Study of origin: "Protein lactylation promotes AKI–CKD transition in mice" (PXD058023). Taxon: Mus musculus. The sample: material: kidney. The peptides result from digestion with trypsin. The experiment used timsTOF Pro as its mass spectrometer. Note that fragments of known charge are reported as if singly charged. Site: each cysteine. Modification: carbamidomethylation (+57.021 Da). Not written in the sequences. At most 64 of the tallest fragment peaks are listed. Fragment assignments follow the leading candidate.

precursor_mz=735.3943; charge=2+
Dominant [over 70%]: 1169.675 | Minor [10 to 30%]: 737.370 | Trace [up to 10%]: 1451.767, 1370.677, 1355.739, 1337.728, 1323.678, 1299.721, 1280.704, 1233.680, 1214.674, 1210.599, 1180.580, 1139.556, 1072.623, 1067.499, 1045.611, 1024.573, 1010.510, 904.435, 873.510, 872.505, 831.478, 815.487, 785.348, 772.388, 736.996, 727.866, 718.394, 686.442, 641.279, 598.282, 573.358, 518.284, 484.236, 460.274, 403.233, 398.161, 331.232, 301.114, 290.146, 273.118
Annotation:
m/z 273.118: a4
m/z 301.114: b4
m/z 331.232: y3
m/z 460.274: y4
m/z 484.236: internal GEPK[Lactyl]
m/z 573.358: y5
m/z 598.282: b6
m/z 686.442: y6
m/z 815.487: y7
m/z 872.505: y8
m/z 1010.510: b10
m/z 1072.623: y9
m/z 1139.556: b11
m/z 1169.675: y10
m/z 1210.599: b12
m/z 1280.704: y11-H2O
m/z 1323.678: b13
m/z 1337.728: y12-H2O
m/z 1355.739: y12
Candidates:
* GGGEPK[Lactyl]GELLEAIK - 90%
Modified residues: lactylation on K6; Molecular formula: C64H108N16O23; Explained intensity: 68%; Bond coverage: 11 of 13; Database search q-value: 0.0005; Protein: Superoxide dismutase [Mn], mitochondrial (Sod2, P09671); Protein's organism: Mus musculus; Order taken from the database: G3-E4